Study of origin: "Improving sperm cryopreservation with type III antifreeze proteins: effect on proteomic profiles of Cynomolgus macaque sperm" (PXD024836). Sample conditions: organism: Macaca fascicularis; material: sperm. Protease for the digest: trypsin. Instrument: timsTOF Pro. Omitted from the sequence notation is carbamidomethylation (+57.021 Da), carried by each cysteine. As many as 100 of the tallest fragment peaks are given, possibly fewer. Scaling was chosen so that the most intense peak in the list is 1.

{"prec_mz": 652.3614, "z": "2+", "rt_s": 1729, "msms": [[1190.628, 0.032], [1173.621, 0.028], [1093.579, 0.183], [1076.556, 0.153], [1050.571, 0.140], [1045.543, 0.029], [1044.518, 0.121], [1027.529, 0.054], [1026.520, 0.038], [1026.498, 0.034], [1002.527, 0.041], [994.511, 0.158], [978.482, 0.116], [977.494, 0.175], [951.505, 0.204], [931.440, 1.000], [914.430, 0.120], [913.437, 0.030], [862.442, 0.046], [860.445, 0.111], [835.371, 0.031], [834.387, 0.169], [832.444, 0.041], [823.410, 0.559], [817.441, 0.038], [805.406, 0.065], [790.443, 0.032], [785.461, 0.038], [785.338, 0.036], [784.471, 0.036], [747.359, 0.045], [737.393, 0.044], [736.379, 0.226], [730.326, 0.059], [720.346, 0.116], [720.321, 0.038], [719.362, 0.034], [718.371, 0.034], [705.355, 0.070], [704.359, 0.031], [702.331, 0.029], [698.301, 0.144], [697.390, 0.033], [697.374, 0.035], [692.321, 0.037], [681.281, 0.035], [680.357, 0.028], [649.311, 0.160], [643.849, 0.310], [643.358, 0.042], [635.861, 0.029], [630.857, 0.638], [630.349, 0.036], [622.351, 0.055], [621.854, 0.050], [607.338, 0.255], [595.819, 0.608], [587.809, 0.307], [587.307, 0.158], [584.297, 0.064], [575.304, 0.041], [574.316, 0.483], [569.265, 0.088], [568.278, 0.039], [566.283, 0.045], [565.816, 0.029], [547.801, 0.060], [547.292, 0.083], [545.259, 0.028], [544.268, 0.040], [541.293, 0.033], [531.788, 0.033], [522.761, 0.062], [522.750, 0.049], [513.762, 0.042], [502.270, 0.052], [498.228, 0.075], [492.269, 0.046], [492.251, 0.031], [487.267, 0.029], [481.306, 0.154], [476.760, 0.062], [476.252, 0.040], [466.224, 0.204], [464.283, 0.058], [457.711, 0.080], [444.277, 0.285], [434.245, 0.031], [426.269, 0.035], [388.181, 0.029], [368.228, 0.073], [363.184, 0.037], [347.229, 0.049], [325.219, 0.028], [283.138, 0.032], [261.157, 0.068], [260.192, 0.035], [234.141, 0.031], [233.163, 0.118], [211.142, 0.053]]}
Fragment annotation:
260.192	y2 +IK
347.229	y3 +S
444.277	y4 +P
607.338	y5 +Y
736.379	y6 +E
823.410	y7 +S
994.511	y8 +K[Carbamyl]
1093.579	y9 +V
547.292	y9^2
1190.628	y10 +P
595.819	y10^2
211.142	b2 +LP
481.306	b4 +VK[Carbamyl]
697.374	b6 +SE
860.445	b7 +Y
1044.518	b9 +PS
522.761	b9^2
426.269	y4-18
718.371	y6-18
805.406	y7-18
977.494	y8-17
1076.556	y9-17
587.307	y10-17^2
464.283	b4-17
680.357	b6-17
1026.520	b9-18
513.762	b9-18^2
832.444	a7
643.358	p-18^2
643.849	p-17^2
368.228	int. PVK[Carbamyl]
388.181	int. K[Carbamyl]SE
584.297	int. PVK[Carbamyl]SE
747.359	int. PVK[Carbamyl]SEY
Assignment: LPVK[Carbamyl]SEYPSIK (prob. 85%); else anything else (prob. 15%)
Modifications: carbamylation on K4
Chemical formula: C60H98N14O18
Matched intensity: 42%
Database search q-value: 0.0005
Observed mass: 1302.708 Da
Stretches of unproven order: I10-K11